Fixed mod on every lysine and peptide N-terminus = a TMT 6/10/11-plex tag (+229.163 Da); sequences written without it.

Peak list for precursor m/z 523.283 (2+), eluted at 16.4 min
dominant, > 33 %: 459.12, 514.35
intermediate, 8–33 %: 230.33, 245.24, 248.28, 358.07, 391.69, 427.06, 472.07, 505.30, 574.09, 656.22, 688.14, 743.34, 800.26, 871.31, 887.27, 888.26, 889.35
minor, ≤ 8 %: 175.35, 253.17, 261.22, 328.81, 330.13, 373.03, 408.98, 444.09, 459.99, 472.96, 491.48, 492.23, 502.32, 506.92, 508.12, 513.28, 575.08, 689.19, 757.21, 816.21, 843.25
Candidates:
  QNPSSGAR (secure)
Share of listed intensity explained: 60% | Protein: Junctophilin-1 (JPH1, Q9HDC5) | Protein positions: 486-493 | Species: Homo sapiens | Neutral mass: 1044.551 Da | Order not fixed by the main ion series: P3-S4
Labelled peaks: 459.12 [y(5)-H2O], 514.35 [p-H2O^2], 472.07 [b(2)], 688.14 [y(7)], 871.31 [b(7)], 358.07 [b(1)], 574.09 [y(6)], 656.22 [b(4)], 743.34 [b(5)], 800.26 [b(6)], 330.13 [a(1)], 689.19 [y(7) M+1], 575.08 [y(6) M+1], 472.96 [b(2) M+1], 843.25 [a(7)], 373.03 [y(4)-NH3], 444.09 [a(2)]

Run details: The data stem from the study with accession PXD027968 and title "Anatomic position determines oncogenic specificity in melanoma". Species sampled: Homo sapiens. Conditions of this sample: strain: WM3918; material: melanoma cells; genotype: CRKL overexpression; extract: anti-V5 immunoprecipitation; multiplexed groups: V5-tagged CRKL bait (6 replicates) and untagged CRKL control (5 replicates). The protease used was trypsin. Which instrument and fragmentation? Orbitrap Fusion Lumos and CID. Fragment masses are of low resolution, good to about 0.5 m/z.